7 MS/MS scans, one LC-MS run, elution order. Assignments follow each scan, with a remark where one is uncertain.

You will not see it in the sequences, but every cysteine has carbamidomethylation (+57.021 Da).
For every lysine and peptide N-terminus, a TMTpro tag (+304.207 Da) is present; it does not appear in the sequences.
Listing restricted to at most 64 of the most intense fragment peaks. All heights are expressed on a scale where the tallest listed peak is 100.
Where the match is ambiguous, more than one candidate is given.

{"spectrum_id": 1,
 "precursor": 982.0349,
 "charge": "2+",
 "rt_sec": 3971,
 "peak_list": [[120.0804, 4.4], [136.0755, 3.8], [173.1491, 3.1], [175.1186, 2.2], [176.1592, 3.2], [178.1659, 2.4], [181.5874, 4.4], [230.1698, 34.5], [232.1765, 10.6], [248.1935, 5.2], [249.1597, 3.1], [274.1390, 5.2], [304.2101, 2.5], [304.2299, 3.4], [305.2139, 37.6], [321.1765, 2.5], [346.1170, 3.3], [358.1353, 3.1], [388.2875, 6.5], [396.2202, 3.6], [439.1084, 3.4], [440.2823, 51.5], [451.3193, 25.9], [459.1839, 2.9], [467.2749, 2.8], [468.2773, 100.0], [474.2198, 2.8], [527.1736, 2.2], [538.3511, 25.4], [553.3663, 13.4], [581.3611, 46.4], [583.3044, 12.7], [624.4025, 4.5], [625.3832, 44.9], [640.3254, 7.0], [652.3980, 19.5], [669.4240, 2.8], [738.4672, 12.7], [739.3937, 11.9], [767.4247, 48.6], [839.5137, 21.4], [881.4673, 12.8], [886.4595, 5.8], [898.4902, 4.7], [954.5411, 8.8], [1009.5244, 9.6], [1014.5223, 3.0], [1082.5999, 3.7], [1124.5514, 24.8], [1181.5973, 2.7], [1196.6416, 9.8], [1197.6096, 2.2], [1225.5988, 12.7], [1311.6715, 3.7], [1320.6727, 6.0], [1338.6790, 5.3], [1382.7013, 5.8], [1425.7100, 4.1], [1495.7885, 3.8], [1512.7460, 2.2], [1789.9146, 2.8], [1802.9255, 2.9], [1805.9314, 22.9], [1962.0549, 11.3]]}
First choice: HYYLQGMIDSK [possible, 50%]; or YHYLQGMIDSK [unlikely, 10%]
Peaks accounted for (best match): [(136.0755, "immonium Y"), (305.2139, "whole tag"), (451.3193, "y1+"), (538.3511, "y2+"), (881.4673, "b4+"), (954.5411, "y6+"), (1009.5244, "b5+"), (1082.5999, "y7+"), (1197.6096, "b7+"), (1425.7100, "b9+"), (1512.7460, "b10+")]

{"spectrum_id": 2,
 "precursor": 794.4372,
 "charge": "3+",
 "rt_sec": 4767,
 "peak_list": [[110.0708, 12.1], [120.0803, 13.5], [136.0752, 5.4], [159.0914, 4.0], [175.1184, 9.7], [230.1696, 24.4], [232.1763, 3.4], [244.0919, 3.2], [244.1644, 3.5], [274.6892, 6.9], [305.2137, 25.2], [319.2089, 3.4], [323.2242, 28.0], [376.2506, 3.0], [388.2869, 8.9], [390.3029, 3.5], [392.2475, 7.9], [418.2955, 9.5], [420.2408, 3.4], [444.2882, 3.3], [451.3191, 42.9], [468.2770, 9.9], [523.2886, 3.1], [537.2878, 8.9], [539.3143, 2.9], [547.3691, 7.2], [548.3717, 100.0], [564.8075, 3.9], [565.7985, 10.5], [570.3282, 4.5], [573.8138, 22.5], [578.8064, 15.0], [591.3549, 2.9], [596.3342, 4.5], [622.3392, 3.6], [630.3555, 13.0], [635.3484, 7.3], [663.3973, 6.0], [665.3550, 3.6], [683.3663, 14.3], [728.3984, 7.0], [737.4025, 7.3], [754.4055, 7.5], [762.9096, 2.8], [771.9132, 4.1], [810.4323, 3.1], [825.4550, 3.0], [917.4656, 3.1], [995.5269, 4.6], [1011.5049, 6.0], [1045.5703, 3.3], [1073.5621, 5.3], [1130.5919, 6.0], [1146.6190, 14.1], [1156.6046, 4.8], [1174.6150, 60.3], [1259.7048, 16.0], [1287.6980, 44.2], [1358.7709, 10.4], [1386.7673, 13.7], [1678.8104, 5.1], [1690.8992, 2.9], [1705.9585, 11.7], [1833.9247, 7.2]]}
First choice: RFSFSGSTLVSSSADPK [confident, 99%]
Explained intensity: 61%; Taxon: Mus musculus; Residues whose order the peaks leave open: R1-S7, S12-A14
Peaks accounted for: [(120.0803, "immonium F"), (274.6892, "y2++"), (305.2137, "whole tag"), (451.3191, "y1+"), (537.2878, "b7++"), (548.3717, "y2+"), (578.8064, "b8-H2O++"), (591.3549, "b2-NH3+"), (635.3484, "b9-H2O++"), (663.3973, "y3+"), (728.3984, "b11-H2O++"), (737.4025, "b11++"), (771.9132, "b12-H2O++"), (825.4550, "b4-NH3+"), (917.4656, "b15++"), (995.5269, "y7+"), (1045.5703, "a7+"), (1073.5621, "b7+"), (1146.6190, "a8+"), (1156.6046, "b8-H2O+"), (1174.6150, "b8+"), (1259.7048, "a9+"), (1287.6980, "b9+"), (1358.7709, "a10+"), (1386.7673, "b10+"), (1833.9247, "b15+")]

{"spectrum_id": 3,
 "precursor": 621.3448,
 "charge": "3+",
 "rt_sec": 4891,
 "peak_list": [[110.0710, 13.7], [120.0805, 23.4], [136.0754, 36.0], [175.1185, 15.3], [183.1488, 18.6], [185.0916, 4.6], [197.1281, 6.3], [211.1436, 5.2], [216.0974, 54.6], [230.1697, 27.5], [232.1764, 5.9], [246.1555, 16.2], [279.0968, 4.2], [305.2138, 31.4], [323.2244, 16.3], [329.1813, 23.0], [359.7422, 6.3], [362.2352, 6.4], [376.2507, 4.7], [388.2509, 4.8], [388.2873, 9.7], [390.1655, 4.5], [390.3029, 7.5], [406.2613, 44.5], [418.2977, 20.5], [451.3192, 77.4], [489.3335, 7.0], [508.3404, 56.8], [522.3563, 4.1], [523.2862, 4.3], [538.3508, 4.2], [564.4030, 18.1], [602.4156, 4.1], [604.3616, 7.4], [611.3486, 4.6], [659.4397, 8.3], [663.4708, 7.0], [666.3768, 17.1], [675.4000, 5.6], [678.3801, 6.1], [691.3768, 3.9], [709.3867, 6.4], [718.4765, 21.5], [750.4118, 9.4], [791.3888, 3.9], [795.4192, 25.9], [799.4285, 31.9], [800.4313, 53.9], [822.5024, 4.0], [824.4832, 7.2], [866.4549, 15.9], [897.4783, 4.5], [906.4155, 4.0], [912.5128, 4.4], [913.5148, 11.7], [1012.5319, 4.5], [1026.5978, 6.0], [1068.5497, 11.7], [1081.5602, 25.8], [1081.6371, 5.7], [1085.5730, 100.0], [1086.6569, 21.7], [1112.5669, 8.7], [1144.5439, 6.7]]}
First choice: TPYEAYDPIGK [confident, 99%]
Explained intensity: 33%; Taxon: Mus musculus; Residues whose order the peaks leave open: P2-Y3, Y6-D7, P8-I9
Peaks accounted for: [(136.0754, "immonium Y"), (305.2138, "whole tag"), (359.7422, "y4++"), (390.1655, "internal PYE"), (406.2613, "b1+"), (451.3192, "y1+"), (508.3404, "y2+"), (666.3768, "b3+"), (718.4765, "y4+"), (795.4192, "b4+"), (866.4549, "b5+"), (1144.5439, "b7+")]

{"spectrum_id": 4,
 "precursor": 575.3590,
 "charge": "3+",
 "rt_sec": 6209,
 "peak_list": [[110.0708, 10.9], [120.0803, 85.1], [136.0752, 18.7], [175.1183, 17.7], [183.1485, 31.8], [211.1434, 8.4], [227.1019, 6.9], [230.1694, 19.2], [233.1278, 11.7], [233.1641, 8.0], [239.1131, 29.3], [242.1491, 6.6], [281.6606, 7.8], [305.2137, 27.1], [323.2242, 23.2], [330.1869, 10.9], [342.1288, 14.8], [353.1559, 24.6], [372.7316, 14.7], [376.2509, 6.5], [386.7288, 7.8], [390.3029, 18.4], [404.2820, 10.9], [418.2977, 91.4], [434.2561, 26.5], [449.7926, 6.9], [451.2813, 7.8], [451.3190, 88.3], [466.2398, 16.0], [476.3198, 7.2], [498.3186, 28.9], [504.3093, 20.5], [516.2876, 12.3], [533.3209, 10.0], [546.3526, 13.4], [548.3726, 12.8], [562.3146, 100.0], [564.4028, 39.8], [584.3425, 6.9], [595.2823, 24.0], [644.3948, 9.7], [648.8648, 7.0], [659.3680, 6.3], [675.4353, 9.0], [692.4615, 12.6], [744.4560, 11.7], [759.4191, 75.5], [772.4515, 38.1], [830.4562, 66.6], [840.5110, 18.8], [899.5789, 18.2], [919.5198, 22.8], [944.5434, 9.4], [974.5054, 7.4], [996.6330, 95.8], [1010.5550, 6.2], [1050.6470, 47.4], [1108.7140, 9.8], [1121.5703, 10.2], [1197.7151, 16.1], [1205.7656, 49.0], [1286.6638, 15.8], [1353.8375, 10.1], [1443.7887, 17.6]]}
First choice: EQPIFLQLK [confident, 99%]
Explained intensity: 31%; Taxon: Mus musculus; Residues whose order the peaks leave open: none
Peaks accounted for: [(120.0803, "immonium F"), (305.2137, "whole tag"), (434.2561, "b1+"), (451.3190, "y1+"), (562.3146, "b2+"), (564.4028, "y2+"), (659.3680, "b3+"), (675.4353, "y3-NH3+"), (692.4615, "y3+"), (744.4560, "a4+"), (772.4515, "b4+"), (919.5198, "b5+")]
Probable second peptide in the scan: LPEDAIFPLPPPRPK, charge 4, m/z 574.60; its peaks: y2+ 548.3726, b3+ 644.3948, b4+ 759.4191, b5+ 830.4562, y7+ 1108.7140, y8+ 1205.7656

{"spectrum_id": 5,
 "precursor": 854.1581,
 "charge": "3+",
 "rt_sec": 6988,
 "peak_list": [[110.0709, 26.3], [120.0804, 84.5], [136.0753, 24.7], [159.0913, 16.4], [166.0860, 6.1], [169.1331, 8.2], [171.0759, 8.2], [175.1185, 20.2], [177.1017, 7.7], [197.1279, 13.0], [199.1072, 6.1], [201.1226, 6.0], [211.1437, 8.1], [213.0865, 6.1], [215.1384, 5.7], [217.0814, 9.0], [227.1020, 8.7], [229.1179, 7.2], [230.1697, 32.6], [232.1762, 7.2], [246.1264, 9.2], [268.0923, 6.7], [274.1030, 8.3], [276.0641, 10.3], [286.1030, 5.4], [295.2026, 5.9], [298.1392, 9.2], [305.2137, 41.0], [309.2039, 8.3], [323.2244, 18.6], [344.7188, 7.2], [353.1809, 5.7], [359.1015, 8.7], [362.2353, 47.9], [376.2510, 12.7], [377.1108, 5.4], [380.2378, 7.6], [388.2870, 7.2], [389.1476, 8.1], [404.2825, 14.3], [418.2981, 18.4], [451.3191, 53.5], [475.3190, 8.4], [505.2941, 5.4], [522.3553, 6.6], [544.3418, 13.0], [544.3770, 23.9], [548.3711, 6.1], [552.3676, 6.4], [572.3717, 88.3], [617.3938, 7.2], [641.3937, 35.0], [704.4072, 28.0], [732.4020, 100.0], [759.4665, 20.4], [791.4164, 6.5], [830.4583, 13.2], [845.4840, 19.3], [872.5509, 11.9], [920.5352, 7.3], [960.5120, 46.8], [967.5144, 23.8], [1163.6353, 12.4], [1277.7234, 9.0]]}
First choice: ALQAAIQQLAEAQPEATAK [probable, 90%]
Explained intensity: 14%; Taxon: Mus musculus; Residues whose order the peaks leave open: L2-Q3, Q7-Q13, P14-T17
Peaks accounted for: [(305.2137, "whole tag"), (376.2510, "b1+"), (451.3191, "y1+"), (522.3553, "y2+"), (617.3938, "b3+"), (759.4665, "b5+"), (872.5509, "b6+"), (920.5352, "y6+")]

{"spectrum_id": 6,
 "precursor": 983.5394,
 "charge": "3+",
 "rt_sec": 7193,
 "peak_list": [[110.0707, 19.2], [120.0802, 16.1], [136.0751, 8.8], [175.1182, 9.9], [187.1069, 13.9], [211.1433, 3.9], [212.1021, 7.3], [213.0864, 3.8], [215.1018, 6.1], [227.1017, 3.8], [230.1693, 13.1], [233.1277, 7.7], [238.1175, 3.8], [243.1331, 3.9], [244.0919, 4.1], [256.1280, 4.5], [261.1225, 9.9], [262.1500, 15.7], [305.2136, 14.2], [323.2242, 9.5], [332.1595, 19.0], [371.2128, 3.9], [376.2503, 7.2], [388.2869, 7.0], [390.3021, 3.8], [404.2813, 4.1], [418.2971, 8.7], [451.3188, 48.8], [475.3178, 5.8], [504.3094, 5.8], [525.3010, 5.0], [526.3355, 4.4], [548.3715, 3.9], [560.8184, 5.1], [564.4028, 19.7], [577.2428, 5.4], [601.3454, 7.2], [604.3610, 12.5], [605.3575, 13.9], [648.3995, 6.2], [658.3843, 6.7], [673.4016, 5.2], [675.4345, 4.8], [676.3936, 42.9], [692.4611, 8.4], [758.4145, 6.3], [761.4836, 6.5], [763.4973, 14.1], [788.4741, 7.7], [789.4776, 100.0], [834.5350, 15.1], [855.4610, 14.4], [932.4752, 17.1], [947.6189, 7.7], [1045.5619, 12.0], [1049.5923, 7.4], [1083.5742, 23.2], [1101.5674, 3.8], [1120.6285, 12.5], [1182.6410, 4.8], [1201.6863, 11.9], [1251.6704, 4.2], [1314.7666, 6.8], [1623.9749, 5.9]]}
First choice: AQTALPYAMNSEFSSVLAAQLK [confident, 99%]
Explained intensity: 59%; Taxon: Mus musculus; Residues whose order the peaks leave open: P6-Y7, N10-V16
Peaks accounted for: [(120.0802, "immonium F"), (136.0751, "immonium Y"), (187.1069, "internal SV"), (211.1433, "internal LP"), (233.1277, "internal PY-CO"), (261.1225, "internal PY"), (305.2136, "whole tag"), (332.1595, "internal PYA"), (376.2503, "b1+"), (451.3188, "y1+"), (504.3094, "b2+"), (564.4028, "y2+"), (577.2428, "internal PYAMN"), (605.3575, "b3+"), (648.3995, "a4+"), (658.3843, "b4-H2O+"), (675.4345, "y3-NH3+"), (676.3936, "b4+"), (692.4611, "y3+"), (761.4836, "a5+"), (763.4973, "y4+"), (789.4776, "b5+"), (834.5350, "y5+"), (947.6189, "y6+"), (1049.5923, "b7+"), (1120.6285, "b8+"), (1251.6704, "b9+")]

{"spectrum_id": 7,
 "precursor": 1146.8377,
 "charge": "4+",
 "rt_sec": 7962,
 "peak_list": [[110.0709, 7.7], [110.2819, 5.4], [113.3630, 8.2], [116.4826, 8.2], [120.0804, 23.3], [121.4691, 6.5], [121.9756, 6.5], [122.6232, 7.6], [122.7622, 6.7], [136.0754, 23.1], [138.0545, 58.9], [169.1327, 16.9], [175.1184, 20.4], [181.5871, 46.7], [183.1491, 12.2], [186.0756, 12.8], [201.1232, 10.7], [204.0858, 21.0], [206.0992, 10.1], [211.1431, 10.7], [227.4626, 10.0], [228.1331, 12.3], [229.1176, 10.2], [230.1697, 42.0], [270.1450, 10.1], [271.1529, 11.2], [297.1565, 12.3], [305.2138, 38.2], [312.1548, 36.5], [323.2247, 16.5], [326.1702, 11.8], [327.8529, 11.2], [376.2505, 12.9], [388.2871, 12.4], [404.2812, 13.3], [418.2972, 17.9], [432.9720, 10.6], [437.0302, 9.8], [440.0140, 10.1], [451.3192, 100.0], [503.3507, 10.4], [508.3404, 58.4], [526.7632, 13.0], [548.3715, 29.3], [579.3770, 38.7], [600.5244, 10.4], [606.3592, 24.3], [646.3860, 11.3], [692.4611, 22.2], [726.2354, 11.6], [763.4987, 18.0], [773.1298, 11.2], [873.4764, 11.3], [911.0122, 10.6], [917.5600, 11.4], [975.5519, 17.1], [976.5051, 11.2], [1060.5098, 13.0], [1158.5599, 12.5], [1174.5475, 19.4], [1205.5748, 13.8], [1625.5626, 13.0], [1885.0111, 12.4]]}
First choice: AMVSYGM(ox)NPVDLFEANDLFESGNMTQVQVSLLALAGK [probable, 85%]
Explained intensity: 38%; Taxon: Mus musculus; Residues whose order the peaks leave open: M2-V3, S4-M7, P9-L32
Peaks accounted for: [(120.0804, "immonium F"), (136.0754, "immonium Y"), (305.2138, "whole tag"), (312.1548, "internal PVD"), (376.2505, "b1+"), (451.3192, "y1+"), (508.3404, "y2+"), (579.3770, "y3+"), (606.3592, "b3+"), (692.4611, "y4+"), (763.4987, "y5+"), (1060.5098, "b7+"), (1174.5475, "b8+")]

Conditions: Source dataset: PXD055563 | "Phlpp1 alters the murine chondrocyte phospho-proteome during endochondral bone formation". Sample from Mus musculus. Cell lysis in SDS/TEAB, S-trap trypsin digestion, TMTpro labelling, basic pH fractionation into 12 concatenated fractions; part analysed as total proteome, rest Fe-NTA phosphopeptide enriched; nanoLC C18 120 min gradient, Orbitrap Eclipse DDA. Experimental condition: material: chondrocytes; extract: total protein (unenriched); fraction: 02. Digestion: trypsin.